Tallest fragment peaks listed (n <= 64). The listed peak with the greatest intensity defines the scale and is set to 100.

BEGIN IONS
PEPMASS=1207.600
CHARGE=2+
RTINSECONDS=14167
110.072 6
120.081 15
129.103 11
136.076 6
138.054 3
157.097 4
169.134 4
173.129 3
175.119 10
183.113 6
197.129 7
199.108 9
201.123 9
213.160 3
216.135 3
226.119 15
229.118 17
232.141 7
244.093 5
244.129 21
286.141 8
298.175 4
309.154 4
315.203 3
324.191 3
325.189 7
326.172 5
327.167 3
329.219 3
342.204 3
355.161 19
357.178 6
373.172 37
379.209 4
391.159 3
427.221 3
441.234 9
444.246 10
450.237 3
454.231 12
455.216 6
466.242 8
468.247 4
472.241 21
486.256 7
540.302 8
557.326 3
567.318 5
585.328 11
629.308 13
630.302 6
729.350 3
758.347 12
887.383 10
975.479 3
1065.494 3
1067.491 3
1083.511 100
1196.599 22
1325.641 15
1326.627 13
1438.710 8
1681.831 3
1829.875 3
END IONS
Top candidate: SGVEVLFNELEIPVEEYSFGR at M+1
Confidence: 90%
Chemical formula: C110H165N25O36; Calculated mass: 2412.1849 Da; Explained intensity: 81%; Species: Homo sapiens; Measured neutral mass: 2413.185 Da (M+1 peak)
Assignments:
y1	175.12
y2	232.14
y3	379.21
y4	466.24
y5	629.31
y6	758.35
y7	887.38
y9	1083.51
y10	1196.60
y11	1325.64
y12	1438.71
b3	244.13
b4	373.17
b5	472.24
b6	585.33
b9	975.48
y9-H2O	1065.49
b3-H2O	226.12
b4-H2O	355.16
b5-H2O	454.23
b6-H2O	567.32
a3	216.14
a5	444.25
a6	557.33
internal GV-CO	129.10
internal GV	157.10
internal PV-CO	169.13
internal PV	197.13
internal VE-CO	201.12
internal VL	213.16
internal VE	229.12
internal NE	244.09
internal GVE	286.14
internal EVL-H2O	324.19
internal PVE	326.17
internal EVL	342.20
internal NEL	357.18
internal FNE	391.16
internal PVEE	455.22
imm(F)	120.08
imm(Y)	136.08

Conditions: Sample species: Homo sapiens. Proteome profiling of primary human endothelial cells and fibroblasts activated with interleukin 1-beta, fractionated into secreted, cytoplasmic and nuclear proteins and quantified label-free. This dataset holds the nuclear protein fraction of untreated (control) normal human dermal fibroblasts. Sample conditions: material: primary fibroblasts; treatment: untreated control; extract: nuclear protein fraction; method: LC-MS/MS Q Exactive, data-dependent, label-free. Protein digestion was performed with trypsin. The peptide ions were fragmented by HCD.